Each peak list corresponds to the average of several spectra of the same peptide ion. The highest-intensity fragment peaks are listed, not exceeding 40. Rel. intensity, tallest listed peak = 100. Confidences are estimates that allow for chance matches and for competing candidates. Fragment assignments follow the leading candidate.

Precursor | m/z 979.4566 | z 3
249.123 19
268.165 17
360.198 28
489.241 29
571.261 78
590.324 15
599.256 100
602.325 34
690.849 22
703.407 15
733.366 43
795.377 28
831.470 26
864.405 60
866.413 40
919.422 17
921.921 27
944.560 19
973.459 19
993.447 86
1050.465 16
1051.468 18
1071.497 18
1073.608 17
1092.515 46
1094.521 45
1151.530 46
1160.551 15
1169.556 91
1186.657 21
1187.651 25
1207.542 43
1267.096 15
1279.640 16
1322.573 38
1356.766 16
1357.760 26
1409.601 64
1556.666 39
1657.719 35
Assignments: 249.123: a2, 268.165: internal PVA, 360.198: y3, 489.241: y4, 571.261: a5, 599.256: b5, 602.325: y5, 690.849: b13++, 733.366: y6, 795.377: b7, 864.405: y7, 866.413: b8, 921.921: y16++, 973.459: parent-H2O+++, 993.447: y8, 1071.497: y19++, 1092.515: y9, 1094.521: b10, 1160.551: y21-H2O++, 1169.556: y21++, 1207.542: y10, 1279.640: b12, 1322.573: y11, 1409.601: y12, 1556.666: y13, 1657.719: y14
Proposed peptide: FEQGHPVALN[+0.9840]GKTFSDDVEMMLEANR
Assignment confidence: 0.99
Mods: deamidation on N10; Monoisotopic mass: 2935.3480 Da; Matched intensity: 79%; Protein: Argininosuccinate synthase (argG, P0A6E4); Species: Escherichia coli; Residues the ladder does not order: F1-H5, P6-V7, L9-N10, G11-K12, A24-R26

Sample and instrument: Biological source: Escherichia coli. Fragmented using HCD.